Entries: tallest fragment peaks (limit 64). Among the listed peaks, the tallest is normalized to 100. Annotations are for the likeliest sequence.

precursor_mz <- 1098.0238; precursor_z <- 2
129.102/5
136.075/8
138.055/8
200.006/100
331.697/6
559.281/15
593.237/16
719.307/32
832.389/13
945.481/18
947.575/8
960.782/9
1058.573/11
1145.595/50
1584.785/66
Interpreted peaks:
136.075: immonium Y
559.281: y5
593.237: b5-H2O
719.307: y6
832.389: y7
945.481: y8
1058.573: y9
1145.595: y10
1584.785: y14
Potential peptides: {"EFGNYPDNISLLLC[Carbamidomethyl]PEGTR": "90%"}
Modified residues: carbamidomethylation on C14; Molecular formula: C96H147N25O32S; Monoisotopic mass: 2194.0365 Da; Precursor error: -1.6 ppm; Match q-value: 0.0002; Source protein: 1-acyl-sn-glycerol-3-phosphate acyltransferase gamma (LOC552566, A0A7M7L6Q7); Residues: 181-199; Protein's organism: Apis mellifera; Order not shown by the fragments: E1-Y5, P6-I9, P15-R19

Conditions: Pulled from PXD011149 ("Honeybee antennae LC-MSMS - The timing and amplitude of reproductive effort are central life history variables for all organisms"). Sample organism: Apis mellifera. Proteins were cut into peptides with trypsin. Note that the instrument was Q Exactive.